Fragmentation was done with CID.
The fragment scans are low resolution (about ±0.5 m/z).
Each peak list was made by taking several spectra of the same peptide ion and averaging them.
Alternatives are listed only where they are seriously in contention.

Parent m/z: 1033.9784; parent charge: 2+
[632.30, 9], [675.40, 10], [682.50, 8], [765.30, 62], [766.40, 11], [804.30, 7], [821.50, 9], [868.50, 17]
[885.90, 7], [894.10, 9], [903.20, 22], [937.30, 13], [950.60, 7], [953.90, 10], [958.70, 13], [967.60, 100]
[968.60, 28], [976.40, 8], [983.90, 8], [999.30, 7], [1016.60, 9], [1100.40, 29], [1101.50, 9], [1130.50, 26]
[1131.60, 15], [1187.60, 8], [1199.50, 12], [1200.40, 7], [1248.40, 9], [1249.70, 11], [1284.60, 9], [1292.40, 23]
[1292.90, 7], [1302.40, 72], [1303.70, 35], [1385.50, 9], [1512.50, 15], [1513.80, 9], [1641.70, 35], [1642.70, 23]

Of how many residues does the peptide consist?
Its length is 17 residues.

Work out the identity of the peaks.
765.30: y6
937.30: y8
1100.40: y9
1199.50: y10
1385.50: y11
868.50: b7
1130.50: b9
1187.60: b10
1302.40: b11
1641.70: b14
821.50: b14^2+
950.60: b8-17
1284.60: b11-18
967.60: b16^2+ or b8
766.40: y6 13C
1101.50: y9 13C
1131.60: b9 13C
1200.40: y10 13C
1642.70: b14 13C

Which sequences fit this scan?
- LNHIGFWVYGDPLEYED | almost certain, 99%

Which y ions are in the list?
y6, y8, y9, y10 and y11.